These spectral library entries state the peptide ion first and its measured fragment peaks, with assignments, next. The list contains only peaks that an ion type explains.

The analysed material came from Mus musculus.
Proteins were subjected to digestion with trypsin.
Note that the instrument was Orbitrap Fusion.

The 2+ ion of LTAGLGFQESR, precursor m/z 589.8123
120.081; 571 [immonium F]
143.118; 90 [GL-28 internal]
158.093; 77 [y(1)-17]
171.113; 81 [GL internal]
175.119; 336 [y(1)]
187.144; 259 [a(2)]
197.127; 390 [b(2)-18]
215.139; 148 [b(2)]
230.114; 106 [TAG internal]
262.150; 168 [y(2)]
325.184; 127 [b(4)-18]
343.197; 129 [b(4)]
519.249; 180 [y(4)]
648.321; 82 [y(5)-18]
666.315; 116 [y(5)]
723.345; 1000 [y(6)]
836.427; 204 [y(7)]
893.453; 422 [y(8)]
964.480; 688 [y(9)]
1065.529; 92 [y(10)]
Confidence: 99%

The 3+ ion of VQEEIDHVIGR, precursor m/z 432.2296
158.092; 143 [y(1)-17]
175.119; 897 [y(1)]
185.165; 431 [VI-28 internal]
211.108; 189 [b(2)-17]
213.160; 181 [VI internal]
215.114; 112 [y(2)-17]
225.098; 128 [DH-28 internal]
228.135; 189 [b(2)]
231.099; 185 [EE-28 internal]
232.141; 548 [y(2)]
237.135; 113 [HV internal]
241.082; 274 [EE-18 internal]
253.093; 255 [DH internal]
259.091; 175 [EE internal]
291.179; 479 [y(5)^2]
345.224; 985 [y(3)]
348.694; 374 [y(6)^2]
352.161; 146 [DHV internal]
366.178; 138 [IDH internal]
405.232; 188 [y(7)^2]
444.293; 850 [y(4)]
460.753; 170 [y(8)-18^2]
469.761; 122 [y(8)^2]
525.271; 188 [y(9)-18^2]
581.353; 1000 [y(5)]
589.301; 238 [y(10)-18^2]
589.792; 308 [y(10)-17^2]
696.379; 753 [y(6)]
809.461; 333 [y(7)]
938.511; 264 [y(8)]
Confidence: 99%

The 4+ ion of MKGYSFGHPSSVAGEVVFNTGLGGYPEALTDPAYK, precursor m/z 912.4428
120.081; 157 [immonium F]
129.102; 218 [y(1)-18]
136.076; 420 [immonium Y]
143.118; 66 [VA-28 internal]
147.114; 69 [y(1)]
171.113; 70 [VA internal]
199.108; 114 [PE-28 internal]
227.103; 213 [PE internal]
262.120; 79 [FN internal]
298.140; 193 [PEA internal]
310.177; 85 [y(2)]
332.161; 112 [PAY internal]
478.266; 795 [y(4)]
552.781; 380 [y(10)^2]
593.294; 84 [y(5)]
627.301; 184 [PEALTD internal]
675.329; 86 [b(13)^2]
694.345; 214 [y(6)]
768.346; 347 [b(15)^2]
807.427; 138 [y(7)]
817.887; 423 [b(16)^2]
847.658; 69 [y(33)^4]
867.411; 254 [b(17)^2]
867.919; 365 [b(17)^2 iso1]
878.459; 200 [y(8)]
908.416; 118 [b(8)]
940.954; 148 [b(18)^2]
1007.505; 76 [y(9)]
1077.010; 190 [b(21)^2]
1104.556; 1000 [y(10)]
1190.588; 93 [b(24)^2]
1324.641; 90 [y(12)]
1381.659; 107 [y(13)]
Confidence: 98%